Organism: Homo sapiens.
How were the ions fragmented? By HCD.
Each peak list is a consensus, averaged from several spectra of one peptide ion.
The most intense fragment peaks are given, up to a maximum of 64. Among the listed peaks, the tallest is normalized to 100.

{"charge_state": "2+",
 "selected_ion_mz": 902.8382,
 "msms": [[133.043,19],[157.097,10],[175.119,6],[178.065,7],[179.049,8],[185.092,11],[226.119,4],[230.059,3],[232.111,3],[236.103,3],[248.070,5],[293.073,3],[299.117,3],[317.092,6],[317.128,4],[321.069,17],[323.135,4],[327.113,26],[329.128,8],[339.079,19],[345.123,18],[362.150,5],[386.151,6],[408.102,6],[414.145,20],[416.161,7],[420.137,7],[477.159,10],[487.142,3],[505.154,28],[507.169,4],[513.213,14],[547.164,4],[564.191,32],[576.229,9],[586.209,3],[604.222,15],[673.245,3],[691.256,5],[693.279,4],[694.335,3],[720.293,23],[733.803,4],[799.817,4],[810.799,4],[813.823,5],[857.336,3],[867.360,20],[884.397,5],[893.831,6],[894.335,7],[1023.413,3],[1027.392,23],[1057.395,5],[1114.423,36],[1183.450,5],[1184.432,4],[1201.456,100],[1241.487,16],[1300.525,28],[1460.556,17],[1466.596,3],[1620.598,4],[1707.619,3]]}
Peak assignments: y9 1201.456, y8 1114.423, y4 564.191, b4 505.154, y10 1300.525, b3-18 327.113, y5 720.293, y7 1027.392, y6 867.360, y2 339.079, immonium C(cam) 133.043, b3 345.123, y11 1460.556, y2-18 321.069, b10 1241.487, b5 604.222, b2 185.092, a4 477.159, a2 157.097, a5 576.229, y1 179.049, int(C[Carbamidomethyl]C[Carbamidomethyl]V) 420.137, p-17^2 894.335, int(SC[Carbamidomethyl]C[Carbamidomethyl]) 408.102, p-18^2 893.831, int(PQC[Carbamidomethyl]) 386.151, int(SC[Carbamidomethyl]) 248.070, b6 691.256, b13^2 813.823, y9-18 1183.450, b12^2 733.803, int(PQ) 226.119, int(SC[Carbamidomethyl]C[Carbamidomethyl]V) 507.169, y12^2 810.799, y12 1620.598, y4-17 547.164, a3 317.128, y9-17 1184.432, b6-18 673.245, y13 1707.619, b12 1466.596, b4-18 487.142, b5-18 586.209, int(SC[Carbamidomethyl]-18) 230.059
Best candidate: PSC[Carbamidomethyl]C[Carbamidomethyl]VSSC[Carbamidomethyl]FRPQC[Carbamidomethyl]C[Carbamidomethyl]
Reliability: 99%
Formula: C69H109N23O24S5 | Calculated mass: 1803.6619 Da | Explained intensity: 84% | Cleavages seen: 12 of 13 | Protein: Keratin-associated protein 4-2 (KRTAP4-2, Q9BYR5) | Protein positions: 78-91